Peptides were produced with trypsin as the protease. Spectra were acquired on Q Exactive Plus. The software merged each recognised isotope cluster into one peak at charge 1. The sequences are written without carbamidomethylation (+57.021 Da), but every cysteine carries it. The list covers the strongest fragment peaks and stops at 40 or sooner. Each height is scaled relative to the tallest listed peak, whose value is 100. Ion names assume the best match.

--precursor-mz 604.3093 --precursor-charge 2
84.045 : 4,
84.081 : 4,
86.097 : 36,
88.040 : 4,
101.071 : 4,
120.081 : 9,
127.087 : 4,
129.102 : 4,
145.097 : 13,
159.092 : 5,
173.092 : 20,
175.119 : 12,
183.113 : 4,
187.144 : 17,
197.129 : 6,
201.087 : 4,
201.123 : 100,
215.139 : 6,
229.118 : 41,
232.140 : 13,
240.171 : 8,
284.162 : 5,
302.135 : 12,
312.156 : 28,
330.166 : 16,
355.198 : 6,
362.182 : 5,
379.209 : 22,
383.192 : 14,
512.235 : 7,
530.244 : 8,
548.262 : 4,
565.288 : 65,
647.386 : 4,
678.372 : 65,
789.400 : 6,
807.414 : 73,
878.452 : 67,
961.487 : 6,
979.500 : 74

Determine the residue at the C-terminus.
Arginine, written R.

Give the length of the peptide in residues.
10 residues long.

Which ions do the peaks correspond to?
y_1	175.119
y_2	232.140
y_3	379.209
y_4	565.288
y_5	678.372
y_6	807.414
y_7	878.452
y_8	979.500
b_2	229.118
b_3	330.166
b_5	530.244
y_3-NH3	362.182
y_4-NH3	548.262
y_6-H2O	789.400
y_8-H2O	961.487
b_3-H2O	312.156
b_4-H2O	383.192
b_5-H2O	512.235
a_1	88.040
a_2	201.123
int TA-CO	145.097
int TA	173.092
int LT-CO	187.144
int LT-H2O	197.129
int AE	201.087
int LT	215.139
int TAE	302.135
imm E-H2O	84.045
imm L/I	86.097
imm F	120.081
imm W	159.092

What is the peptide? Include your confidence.
DLTAEIWFGR (prob. 0.99)

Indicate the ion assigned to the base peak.
Identity of m/z 201.123: a_2 - the first 2 residues (DL), charge 1+, minus CO.

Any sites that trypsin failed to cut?
Zero missed sites.